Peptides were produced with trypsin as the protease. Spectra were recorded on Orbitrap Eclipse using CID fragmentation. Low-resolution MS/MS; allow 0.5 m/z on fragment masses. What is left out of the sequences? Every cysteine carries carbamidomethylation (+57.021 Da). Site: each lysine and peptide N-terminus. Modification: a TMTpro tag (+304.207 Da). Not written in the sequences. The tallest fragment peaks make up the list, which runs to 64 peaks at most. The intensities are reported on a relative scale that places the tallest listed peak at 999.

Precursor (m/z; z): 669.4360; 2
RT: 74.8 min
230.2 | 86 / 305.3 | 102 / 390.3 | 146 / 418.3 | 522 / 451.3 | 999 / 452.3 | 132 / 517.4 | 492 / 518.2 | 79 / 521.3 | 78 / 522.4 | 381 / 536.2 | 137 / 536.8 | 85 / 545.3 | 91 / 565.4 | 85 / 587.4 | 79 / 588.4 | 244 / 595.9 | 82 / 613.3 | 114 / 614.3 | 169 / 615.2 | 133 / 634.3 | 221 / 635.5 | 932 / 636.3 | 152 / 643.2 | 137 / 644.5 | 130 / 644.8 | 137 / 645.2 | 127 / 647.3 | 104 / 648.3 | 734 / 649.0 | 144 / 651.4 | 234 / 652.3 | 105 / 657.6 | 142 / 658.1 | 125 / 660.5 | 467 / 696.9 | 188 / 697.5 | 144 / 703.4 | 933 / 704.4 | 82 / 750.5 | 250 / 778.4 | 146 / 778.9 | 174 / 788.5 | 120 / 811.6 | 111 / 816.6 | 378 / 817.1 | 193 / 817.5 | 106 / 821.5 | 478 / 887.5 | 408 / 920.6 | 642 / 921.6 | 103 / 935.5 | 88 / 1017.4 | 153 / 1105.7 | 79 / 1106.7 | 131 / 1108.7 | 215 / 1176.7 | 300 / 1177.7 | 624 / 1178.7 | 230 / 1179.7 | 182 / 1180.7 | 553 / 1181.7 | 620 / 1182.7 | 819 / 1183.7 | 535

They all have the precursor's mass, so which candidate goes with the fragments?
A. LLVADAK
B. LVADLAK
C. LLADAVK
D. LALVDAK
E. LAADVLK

Best fit: B
The b and y ion matches total 6 for A, 12 for B, 5 for C, 6 for D and 6 for E.

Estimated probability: 99%
Peak identities: 451.3: y1, 522.4: y2, 635.5: y3, 750.5: y4, 821.5: y5, 920.6: y6, 418.3: b1, 517.4: b2, 588.4: b3, 703.4: b4, 816.6: b5, 887.5: b6, 390.3: a1, 788.5: a5, 660.5: parent-H2O^2, 452.3: y1+i, 518.2: b2+i, 636.3: y3+i, 704.4: b4+i, 921.6: y6+i